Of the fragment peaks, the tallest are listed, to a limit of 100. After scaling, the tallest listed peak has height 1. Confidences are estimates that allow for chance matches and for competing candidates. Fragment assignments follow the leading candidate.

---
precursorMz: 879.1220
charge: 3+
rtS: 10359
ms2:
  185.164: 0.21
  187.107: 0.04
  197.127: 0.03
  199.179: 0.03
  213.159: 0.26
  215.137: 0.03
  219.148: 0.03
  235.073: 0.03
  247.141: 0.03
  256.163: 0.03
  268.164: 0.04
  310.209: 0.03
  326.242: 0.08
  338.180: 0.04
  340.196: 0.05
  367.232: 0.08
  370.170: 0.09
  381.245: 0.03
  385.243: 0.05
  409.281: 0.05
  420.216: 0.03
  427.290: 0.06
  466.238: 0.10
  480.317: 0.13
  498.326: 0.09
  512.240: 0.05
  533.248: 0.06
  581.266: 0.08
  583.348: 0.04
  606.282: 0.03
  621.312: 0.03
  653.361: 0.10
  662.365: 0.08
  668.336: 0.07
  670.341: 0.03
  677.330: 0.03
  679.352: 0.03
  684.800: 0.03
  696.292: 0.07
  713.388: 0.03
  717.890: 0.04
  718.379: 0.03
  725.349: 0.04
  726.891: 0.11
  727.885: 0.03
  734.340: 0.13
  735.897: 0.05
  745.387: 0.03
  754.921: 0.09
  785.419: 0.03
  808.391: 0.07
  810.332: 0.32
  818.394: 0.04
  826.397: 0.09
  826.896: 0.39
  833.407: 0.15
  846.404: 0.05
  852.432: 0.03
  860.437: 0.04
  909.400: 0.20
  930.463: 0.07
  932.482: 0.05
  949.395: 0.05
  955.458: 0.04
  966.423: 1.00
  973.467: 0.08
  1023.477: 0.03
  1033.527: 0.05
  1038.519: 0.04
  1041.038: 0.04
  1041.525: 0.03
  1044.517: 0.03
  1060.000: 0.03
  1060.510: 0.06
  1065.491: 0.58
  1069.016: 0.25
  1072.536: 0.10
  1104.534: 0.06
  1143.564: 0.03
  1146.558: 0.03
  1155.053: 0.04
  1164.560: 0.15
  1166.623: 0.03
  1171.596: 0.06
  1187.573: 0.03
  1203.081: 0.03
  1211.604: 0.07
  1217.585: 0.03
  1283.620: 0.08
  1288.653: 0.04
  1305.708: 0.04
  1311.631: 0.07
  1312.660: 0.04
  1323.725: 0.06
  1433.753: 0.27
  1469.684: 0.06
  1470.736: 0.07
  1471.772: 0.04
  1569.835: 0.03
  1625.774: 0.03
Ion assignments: y2 +YR (338.180), y3 +Q (466.238), y4 +D (581.266), y5 +D (696.292), y6 +N (810.332), y7 +V (909.400), y8 +G (966.423), y9 +V (1065.491), y9++ (533.248), y10 +V (1164.560), y11 +F (1311.631), y13 +GT (1469.684), y15 +GV (1625.774), y23+++ (808.391), b2 +VI (213.159), b3 +L (326.242), b4 +T (427.290), b5 +A (498.326), b15 (1471.772), y8-NH3 (949.395), y10-H2O (1146.558), y20-H2O++ (1060.510), y23-H2O++ (1203.081), b4-H2O (409.281), b5-H2O (480.317), a2 (185.164), LT-H2O internal (197.127), LT internal (215.137), FV-CO internal (219.148), FV internal (247.141), VVG internal (256.163)
Ranking:
1. VILTAPGK[Carboxymethyl]GDGVGTFVVGVNDDQYR (very low, 35%)

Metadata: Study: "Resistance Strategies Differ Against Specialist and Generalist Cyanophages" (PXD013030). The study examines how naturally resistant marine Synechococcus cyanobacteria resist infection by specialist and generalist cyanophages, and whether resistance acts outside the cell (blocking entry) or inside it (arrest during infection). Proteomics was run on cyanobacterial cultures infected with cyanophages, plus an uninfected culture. Experimental condition: organism: Synechococcus; treatment: cyanophage infection. The protease here was trypsin. Fragmentation by HCD; spectra measured on Q Exactive.